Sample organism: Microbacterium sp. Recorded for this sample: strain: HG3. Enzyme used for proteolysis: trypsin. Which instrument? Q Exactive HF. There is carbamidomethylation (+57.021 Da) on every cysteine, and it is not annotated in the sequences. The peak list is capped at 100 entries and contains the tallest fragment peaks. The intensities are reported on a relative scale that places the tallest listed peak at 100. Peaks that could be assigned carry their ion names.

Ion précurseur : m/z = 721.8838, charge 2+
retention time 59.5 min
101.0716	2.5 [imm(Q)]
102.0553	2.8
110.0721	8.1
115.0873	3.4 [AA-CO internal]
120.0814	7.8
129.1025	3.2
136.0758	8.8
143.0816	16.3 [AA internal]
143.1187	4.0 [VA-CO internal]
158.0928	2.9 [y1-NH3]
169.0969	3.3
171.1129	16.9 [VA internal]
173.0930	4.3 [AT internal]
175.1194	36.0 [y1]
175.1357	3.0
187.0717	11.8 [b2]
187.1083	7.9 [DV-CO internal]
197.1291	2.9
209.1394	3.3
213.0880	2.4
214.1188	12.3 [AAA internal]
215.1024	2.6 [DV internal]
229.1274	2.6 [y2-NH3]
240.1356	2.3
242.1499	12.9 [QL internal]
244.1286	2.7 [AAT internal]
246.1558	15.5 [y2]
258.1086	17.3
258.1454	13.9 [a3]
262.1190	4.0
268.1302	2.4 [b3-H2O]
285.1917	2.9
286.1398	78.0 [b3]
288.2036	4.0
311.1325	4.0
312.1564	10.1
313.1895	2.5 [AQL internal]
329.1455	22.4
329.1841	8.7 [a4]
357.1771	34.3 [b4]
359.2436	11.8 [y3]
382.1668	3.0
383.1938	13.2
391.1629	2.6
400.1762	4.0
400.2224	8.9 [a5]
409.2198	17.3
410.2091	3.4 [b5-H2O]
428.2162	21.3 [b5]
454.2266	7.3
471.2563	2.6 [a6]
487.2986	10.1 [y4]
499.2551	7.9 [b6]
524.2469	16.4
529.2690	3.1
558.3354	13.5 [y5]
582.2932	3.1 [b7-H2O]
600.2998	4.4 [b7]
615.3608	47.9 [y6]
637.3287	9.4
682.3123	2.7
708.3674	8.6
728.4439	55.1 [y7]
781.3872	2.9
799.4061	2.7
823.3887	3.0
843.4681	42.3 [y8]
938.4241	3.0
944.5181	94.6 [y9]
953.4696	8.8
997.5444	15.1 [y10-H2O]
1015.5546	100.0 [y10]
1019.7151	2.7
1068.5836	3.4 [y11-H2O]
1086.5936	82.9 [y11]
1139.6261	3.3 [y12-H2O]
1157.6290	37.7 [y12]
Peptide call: ADVAAATDLGAQLAR (confident, 99%)
Modified residues: none | Calculated monoisotopic mass: 1441.7525 Da | Backbone bonds with an ion: 13 of 14 | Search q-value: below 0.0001 | From protein: Uncharacterized protein (MLI01_19970, A0A4Y4B8R6) | Precursor neutral mass: 1441.753 Da | Stretches of unproven order: A1-D2
Looks chimeric with: FNEVTAVSDFSAR/2 at m/z 721.85, with 262.1190 b2; 391.1629 b3; 682.3123 y6; 781.3872 y7; 953.4696 y9